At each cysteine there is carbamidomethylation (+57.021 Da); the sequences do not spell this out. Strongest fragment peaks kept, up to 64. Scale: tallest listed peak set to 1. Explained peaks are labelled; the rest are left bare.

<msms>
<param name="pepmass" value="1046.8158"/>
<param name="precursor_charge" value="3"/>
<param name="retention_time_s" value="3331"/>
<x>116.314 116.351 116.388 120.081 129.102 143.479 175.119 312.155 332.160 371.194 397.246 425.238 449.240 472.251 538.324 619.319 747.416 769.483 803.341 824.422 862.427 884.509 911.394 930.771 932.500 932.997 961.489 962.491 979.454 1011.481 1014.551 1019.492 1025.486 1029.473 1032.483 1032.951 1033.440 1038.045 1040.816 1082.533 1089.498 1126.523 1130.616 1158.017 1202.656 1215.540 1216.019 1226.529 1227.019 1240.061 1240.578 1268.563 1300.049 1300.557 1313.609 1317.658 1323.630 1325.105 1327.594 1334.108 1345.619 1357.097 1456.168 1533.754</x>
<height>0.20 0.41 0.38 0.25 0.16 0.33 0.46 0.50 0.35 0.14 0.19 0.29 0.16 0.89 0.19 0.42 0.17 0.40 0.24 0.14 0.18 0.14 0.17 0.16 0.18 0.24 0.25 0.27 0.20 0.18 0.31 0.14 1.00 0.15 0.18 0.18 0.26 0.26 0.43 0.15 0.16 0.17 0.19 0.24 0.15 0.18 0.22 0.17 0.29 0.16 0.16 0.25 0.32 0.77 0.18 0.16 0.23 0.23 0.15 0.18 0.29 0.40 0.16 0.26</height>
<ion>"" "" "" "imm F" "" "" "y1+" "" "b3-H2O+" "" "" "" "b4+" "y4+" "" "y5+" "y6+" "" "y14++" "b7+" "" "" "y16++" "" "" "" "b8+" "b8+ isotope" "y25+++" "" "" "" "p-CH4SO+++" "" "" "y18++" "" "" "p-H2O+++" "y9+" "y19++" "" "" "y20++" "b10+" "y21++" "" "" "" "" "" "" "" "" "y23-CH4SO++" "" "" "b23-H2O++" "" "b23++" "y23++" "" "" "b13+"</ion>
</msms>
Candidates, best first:
1. TTFVFLDHLKDTDTSGM[Dioxidation]DSTM[Oxidation]KFPAER | 85%
2. something unlisted | 15%
Elemental formula: C135H208N34O48S2 | Calculated mass: 3137.4322 Da | Cleavages seen: 14 of 26 | Organism: Caenorhabditis elegans | Neutral mass: 3137.426 Da | Residues whose order the peaks leave open: F3-V4, F5-L6, T12-D13, T14-D18, S19-M21, P24-E26

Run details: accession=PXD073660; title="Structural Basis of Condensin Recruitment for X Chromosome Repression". organism=Caenorhabditis elegans. Recorded for this sample: treatment: BS3 cross-linking; dose: 0.5 mM BS3; extract: in-gel trypsin digest of cross-linked bands. The proteins had been digested by trypsin. Mass spectrometer used: Orbitrap Ascend.